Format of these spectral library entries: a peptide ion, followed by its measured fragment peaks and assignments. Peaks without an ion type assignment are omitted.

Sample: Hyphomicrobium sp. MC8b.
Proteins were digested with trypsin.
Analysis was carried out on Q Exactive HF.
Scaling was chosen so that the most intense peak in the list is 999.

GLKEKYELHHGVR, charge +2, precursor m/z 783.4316
175.1181 137 y1+
331.2093 173 y3+
428.2489 416 b4+
468.2657 231 y4+
569.8125 146 y9++
605.3191 289 y5+
718.4072 393 y6+
847.4501 613 y7+
1010.5089 999 y8+
1138.6099 605 y9+
1267.6453 609 y10+
Reliability: 99%

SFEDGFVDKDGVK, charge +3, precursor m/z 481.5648
102.0552 52 imm. E
120.0808 999 imm. F
129.1022 177 y1-H2O+
130.0859 135 y1-NH3+
147.1125 148 y1+
177.1020 106 int GF-CO
205.0972 17 int GF
207.1125 892 a2+
217.0805 21 int ED-CO
227.0653 111 int ED-H2O
235.1073 66 b2+
244.1284 56 int DK
245.0753 19 int ED
272.1222 15 int DGV
284.0856 14 int EDG-H2O
302.0984 19 int EDG
303.2021 116 y3+
320.1228 19 int DGF
359.1531 17 int DKD
400.2161 46 y4-H2O+
416.1776 14 int DKDG
418.2302 82 y4+
458.2238 17 int VDKD
546.3263 82 y5+
643.3459 14 y6-H2O+
661.3513 160 y6+
760.4215 127 y7+
964.5050 41 y9+
Reliability: 99%

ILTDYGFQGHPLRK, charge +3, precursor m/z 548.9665
120.0809 999 imm. F
129.1022 422 y1-H2O+
130.0862 258 y1-NH3+
136.0756 506 imm. Y
147.1124 126 y1+
189.0871 41 int TD-CO
199.1805 699 a2+
217.0815 144 int TD
221.0923 49 int YG
227.1739 197 b2+
276.1330 53 int FQ
303.2141 90 y2+
336.1188 46 int DYG
409.7338 41 y7-NH3++
496.3236 116 y4-NH3+
513.3510 596 y4+
520.2936 99 y9++
601.8273 99 y10++
650.4101 95 y5+
707.4299 393 y6+
835.4893 256 y7+
982.5532 91 y8+
1039.5806 262 y9+
1202.6334 55 y10+
Reliability: 99%

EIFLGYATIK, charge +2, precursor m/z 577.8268
84.0450 64 imm. E-H2O
84.0813 124 imm. K-NH3
86.0969 572 imm. L/I
102.0551 72 a1+
120.0808 999 imm. F
129.1022 183 y1-H2O+
130.0865 57 y1-NH3+
136.0753 122 imm. Y
145.0972 14 int AT-CO
147.1129 137 y1+
173.0922 16 int AT
193.0974 20 int GY-CO
215.1388 748 a2+
221.0921 70 int GY
225.1237 53 b2-H2O+
233.1647 166 int IF-CO
243.1336 193 b2+
260.1964 97 y2+
261.1602 71 int IF
292.1300 73 int GYA
318.1832 38 int FLG
334.1760 39 int LGY
361.2432 97 y3+
372.1920 54 b3-H2O+
393.1738 77 int GYAT
405.2095 35 int LGYA
414.2732 20 y4-H2O+
432.2811 81 y4+
595.3426 48 y5+
634.3564 18 y6-H2O+
652.3664 366 y6+
765.4504 106 y7+
912.5197 86 y8+
Reliability: 99%